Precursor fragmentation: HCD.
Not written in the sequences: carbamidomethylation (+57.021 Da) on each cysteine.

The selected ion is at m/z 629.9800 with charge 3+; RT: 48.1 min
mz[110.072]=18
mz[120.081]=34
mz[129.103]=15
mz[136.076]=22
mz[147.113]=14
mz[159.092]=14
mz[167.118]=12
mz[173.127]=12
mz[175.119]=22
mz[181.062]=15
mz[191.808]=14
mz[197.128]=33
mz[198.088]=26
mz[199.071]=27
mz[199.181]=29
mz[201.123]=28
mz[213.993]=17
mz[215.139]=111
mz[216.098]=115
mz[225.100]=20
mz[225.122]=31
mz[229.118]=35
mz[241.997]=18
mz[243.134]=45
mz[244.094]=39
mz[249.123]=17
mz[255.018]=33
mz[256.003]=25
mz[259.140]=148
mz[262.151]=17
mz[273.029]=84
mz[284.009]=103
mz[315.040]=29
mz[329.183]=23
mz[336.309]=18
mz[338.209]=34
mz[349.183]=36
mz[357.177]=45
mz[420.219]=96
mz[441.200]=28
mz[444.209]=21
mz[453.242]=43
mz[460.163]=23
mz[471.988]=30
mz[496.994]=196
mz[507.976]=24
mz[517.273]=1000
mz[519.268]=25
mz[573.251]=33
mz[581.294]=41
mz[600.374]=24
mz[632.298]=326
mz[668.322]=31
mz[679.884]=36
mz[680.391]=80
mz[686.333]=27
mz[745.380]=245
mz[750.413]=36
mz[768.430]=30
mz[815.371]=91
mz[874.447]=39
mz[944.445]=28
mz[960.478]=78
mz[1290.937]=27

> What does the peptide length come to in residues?
17 residues.

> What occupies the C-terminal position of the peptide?
The residue is arginine (R).

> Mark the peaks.
173.127 [int. LS-CO] | 175.119 [y1] | 198.088 [int. QS-H2O] | 201.123 [int. LS] | 215.139 [a2] | 216.098 [int. QS] | 225.122 [b2-H2O] | 229.118 [int. LD] | 243.134 [b2] | 244.094 [int. DQ] | 259.140 [y5²⁺] | 262.151 [y2] | 329.183 [int. LSQ] | 338.209 [b3-H2O] | 349.183 [y3] | 357.177 [int. LDQ] | 420.219 [y4] | 444.209 [int. LDQS] | 453.242 [b4-H2O] | 517.273 [y5] | 581.294 [b5-H2O] | 632.298 [y6] | 668.322 [b6-H2O] | 686.333 [b6] | 745.380 [y7] | 815.371 [b7] | 960.478 [y9]

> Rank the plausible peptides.
1. ELLDQSELSQLDPASSR 99%

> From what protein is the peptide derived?
Reticulophagy regulator 3 (RETREG3, Q86VR2), residues 448 to 464.